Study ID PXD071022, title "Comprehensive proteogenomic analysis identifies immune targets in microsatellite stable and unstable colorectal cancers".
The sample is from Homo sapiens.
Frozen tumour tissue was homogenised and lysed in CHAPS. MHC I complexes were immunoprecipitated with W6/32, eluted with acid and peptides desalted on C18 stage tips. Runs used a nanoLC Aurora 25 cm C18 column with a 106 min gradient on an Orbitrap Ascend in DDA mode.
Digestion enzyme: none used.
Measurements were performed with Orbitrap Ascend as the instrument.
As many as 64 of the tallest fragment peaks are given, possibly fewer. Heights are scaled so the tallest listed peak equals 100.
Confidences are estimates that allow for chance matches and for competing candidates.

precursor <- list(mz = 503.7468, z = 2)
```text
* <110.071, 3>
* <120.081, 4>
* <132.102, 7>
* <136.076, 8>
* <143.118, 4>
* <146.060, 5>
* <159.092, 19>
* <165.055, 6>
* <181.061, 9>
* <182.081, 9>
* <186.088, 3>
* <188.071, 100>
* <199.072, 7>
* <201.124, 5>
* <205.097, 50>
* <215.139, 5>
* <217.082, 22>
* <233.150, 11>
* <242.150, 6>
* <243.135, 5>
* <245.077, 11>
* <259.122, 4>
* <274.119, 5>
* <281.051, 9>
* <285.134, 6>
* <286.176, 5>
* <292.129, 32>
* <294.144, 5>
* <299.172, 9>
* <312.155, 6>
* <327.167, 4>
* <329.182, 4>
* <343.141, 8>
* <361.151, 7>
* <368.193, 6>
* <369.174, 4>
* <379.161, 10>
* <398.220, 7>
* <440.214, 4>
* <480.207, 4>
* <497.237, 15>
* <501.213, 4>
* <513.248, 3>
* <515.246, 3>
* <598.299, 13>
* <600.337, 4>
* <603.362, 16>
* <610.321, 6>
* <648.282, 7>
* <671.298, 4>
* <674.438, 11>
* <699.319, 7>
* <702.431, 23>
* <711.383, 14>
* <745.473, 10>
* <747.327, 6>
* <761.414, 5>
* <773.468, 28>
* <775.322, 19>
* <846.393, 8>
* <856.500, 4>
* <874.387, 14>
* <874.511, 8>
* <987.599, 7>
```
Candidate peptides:
1. ESIQGLSSW [confident, 99%]
PTMs: none
Elemental formula: C44H67N11O16
Error: +2.3 ppm
Intensity explained: 29%
Backbone bonds with an ion: 5 of 8
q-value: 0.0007
Neutral mass: 1005.479 Da
What each peak is:
```text
* <110.071, 3> none
* <120.081, 4> none
* <132.102, 7> none
* <136.076, 8> none
* <143.118, 4> none
* <146.060, 5> none
* <159.092, 19> W immonium
* <165.055, 6> none
* <181.061, 9> none
* <182.081, 9> none
* <186.088, 3> none
* <188.071, 100> none
* <199.072, 7> b2-H2O
* <201.124, 5> none
* <205.097, 50> y1
* <215.139, 5> none
* <217.082, 22> b2
* <233.150, 11> none
* <242.150, 6> none
* <243.135, 5> none
* <245.077, 11> none
* <259.122, 4> none
* <274.119, 5> y2-H2O
* <281.051, 9> none
* <285.134, 6> none
* <286.176, 5> none
* <292.129, 32> y2
* <294.144, 5> none
* <299.172, 9> IQG internal
* <312.155, 6> b3-H2O
* <327.167, 4> none
* <329.182, 4> SIQ internal
* <343.141, 8> none
* <361.151, 7> y3-H2O
* <368.193, 6> none
* <369.174, 4> none
* <379.161, 10> y3
* <398.220, 7> none
* <440.214, 4> b4-H2O
* <480.207, 4> none
* <497.237, 15> b5-H2O
* <501.213, 4> none
* <513.248, 3> none
* <515.246, 3> b5
* <598.299, 13> none
* <600.337, 4> none
* <603.362, 16> none
* <610.321, 6> b6-H2O
* <648.282, 7> none
* <671.298, 4> none
* <674.438, 11> none
* <699.319, 7> none
* <702.431, 23> none
* <711.383, 14> none
* <745.473, 10> none
* <747.327, 6> none
* <761.414, 5> none
* <773.468, 28> none
* <775.322, 19> none
* <846.393, 8> none
* <856.500, 4> none
* <874.387, 14> none
* <874.511, 8> none
* <987.599, 7> none
```